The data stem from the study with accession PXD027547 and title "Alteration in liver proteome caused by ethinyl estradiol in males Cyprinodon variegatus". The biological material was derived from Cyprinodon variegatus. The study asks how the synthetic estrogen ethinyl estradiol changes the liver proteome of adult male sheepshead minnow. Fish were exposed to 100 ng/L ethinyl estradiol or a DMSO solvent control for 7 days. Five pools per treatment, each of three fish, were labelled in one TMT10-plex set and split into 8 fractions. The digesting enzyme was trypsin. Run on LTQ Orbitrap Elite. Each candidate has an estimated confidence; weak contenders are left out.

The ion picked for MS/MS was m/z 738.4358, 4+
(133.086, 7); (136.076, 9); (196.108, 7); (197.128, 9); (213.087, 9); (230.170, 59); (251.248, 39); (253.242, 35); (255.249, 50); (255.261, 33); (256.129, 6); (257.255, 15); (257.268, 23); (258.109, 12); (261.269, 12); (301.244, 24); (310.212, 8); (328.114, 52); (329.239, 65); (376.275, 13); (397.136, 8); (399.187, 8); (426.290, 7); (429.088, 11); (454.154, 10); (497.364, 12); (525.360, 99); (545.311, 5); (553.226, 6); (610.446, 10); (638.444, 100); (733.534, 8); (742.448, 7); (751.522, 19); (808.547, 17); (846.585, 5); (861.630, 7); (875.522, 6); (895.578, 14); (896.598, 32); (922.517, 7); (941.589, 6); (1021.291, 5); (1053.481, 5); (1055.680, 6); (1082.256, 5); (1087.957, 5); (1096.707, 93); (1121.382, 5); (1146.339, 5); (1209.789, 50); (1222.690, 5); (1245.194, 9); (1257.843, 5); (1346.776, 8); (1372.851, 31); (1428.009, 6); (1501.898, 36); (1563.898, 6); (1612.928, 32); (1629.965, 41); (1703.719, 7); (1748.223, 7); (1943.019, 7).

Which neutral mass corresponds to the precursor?
Subtract 1.00728 from the m/z and multiply the result by 4: 2949.714 Da.

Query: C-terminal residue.
K = lysine.

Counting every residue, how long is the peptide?
Residues: 20.

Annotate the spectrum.
- y1 +K[TMT6plex], 376.275
- y2 +K[TMT6plex], 733.534
- y3 +Y, 896.598
- y5 +SI, 1096.707
- y6 +I, 1209.789
- y7 +Y, 1372.851
- y8 +E, 1501.898
- y9 +Q, 1629.965
- y11^2+ +DV, 922.517
- b1 +[TMT6plex]-V, 329.239
- b2 +P, 426.290
- b3 +V, 525.360
- b4 +I, 638.444
- b5 +L, 751.522
- b6 +G, 808.547
- b7 +S, 895.578
- b10 +PDD, 1222.690
- y8-H2O^2+, 742.448
- y9-NH3, 1612.928
- a1, 301.244
- a3, 497.364
- a4, 610.446
- int. PV, 197.128
- int. PD, 213.087
- int. QE, 258.109
- int. PVI, 310.212
- int. PDD, 328.114
- imm(Y), 136.076
- cleaved tag, 230.170

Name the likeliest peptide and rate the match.
[TMT6plex]-VPVILGSPDDVQEYISIYK[TMT6plex]K[TMT6plex] [confident]